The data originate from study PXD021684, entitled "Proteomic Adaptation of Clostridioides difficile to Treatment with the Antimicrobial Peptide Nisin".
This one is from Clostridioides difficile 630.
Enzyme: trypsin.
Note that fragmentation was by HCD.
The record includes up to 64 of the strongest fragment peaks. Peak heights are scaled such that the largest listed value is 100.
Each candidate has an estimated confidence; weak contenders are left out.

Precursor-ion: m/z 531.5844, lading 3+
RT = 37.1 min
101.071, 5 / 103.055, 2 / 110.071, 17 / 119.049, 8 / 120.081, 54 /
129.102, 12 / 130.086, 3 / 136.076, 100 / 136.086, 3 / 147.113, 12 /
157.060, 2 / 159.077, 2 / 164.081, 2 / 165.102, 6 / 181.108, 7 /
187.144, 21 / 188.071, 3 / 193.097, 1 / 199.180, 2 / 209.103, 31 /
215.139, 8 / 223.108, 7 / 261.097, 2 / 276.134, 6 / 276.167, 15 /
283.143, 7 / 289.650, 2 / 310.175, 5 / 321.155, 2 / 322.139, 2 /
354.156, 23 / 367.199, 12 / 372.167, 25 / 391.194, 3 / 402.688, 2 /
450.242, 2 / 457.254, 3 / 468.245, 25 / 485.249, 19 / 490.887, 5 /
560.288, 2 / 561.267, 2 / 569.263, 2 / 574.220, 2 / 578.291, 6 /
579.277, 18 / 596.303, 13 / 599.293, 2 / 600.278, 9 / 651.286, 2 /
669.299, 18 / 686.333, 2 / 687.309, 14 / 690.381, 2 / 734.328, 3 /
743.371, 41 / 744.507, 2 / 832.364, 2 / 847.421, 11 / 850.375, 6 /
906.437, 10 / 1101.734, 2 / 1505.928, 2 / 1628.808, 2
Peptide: HAYLN[+0.9840]SYFQTGYK
Match confidence: 0.98
Close rivals: none
Modified residues: deamidation on N5
Theoretical neutral mass: 1591.7307 Da
Explained intensity: 79%
Organism: Clostridioides difficile
Peak assignments: [(101.07, "Q immonium"), (110.07, "H immonium"), (120.08, "F immonium"), (129.10, "y1-H2O"), (130.09, "y1-NH3"), (136.08, "Y immonium"), (147.11, "y1"), (159.08, "int TG"), (181.11, "a2"), (209.10, "b2"), (276.13, "int FQ"), (289.65, "y5-H2O 2+"), (310.18, "y2"), (322.14, "int TGY"), (354.16, "b3-H2O"), (367.20, "y3"), (372.17, "b3"), (457.25, "a4"), (468.25, "y4"), (485.25, "b4"), (578.29, "y5-H2O"), (579.28, "y5-NH3"), (596.30, "y5"), (600.28, "b5"), (669.30, "b6-H2O"), (687.31, "b6"), (743.37, "y6"), (832.36, "b7-H2O"), (850.38, "b7"), (906.44, "y7")]